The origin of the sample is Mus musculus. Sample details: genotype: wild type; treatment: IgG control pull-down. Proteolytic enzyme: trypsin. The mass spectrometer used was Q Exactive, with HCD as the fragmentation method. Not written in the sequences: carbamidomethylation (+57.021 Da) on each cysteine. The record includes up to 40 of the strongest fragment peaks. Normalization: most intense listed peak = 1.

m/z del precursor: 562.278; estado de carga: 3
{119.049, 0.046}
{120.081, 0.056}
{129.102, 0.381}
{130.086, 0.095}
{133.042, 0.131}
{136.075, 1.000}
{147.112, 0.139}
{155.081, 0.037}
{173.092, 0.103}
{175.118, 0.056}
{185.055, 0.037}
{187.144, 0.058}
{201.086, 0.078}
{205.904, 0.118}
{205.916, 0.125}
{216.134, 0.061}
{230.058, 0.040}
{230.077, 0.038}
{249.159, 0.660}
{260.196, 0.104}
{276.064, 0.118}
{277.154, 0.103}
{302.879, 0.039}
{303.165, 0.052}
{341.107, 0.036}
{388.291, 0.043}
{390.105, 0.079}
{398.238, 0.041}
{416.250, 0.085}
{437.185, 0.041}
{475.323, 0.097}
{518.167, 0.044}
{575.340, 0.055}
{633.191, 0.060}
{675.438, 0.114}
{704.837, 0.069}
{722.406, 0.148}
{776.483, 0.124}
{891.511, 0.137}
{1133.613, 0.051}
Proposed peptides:
1. YICDNQDTISSKLK, 99%
Chemical formula: C71H117N19O26S
Explained intensity: 77%
From protein: Albumin (ALB, P02769)
Position in protein: 286-299
Measured neutral mass: 1683.812 Da
Peak assignments:
129.102 y1-H2O
130.086 y1-NH3
133.042 imm(C(cam))
136.075 imm(Y)
147.112 y1
216.134 SK internal
230.077 DN internal
249.159 a2
260.196 y2
276.064 CD internal
277.154 b2
303.165 SSK internal
388.291 y3
390.105 CDN internal
416.250 ISSK internal
437.185 b3
475.323 y4
518.167 CDNQ internal
675.438 y6
704.837 y12++
776.483 y7
891.511 y8
1133.613 y10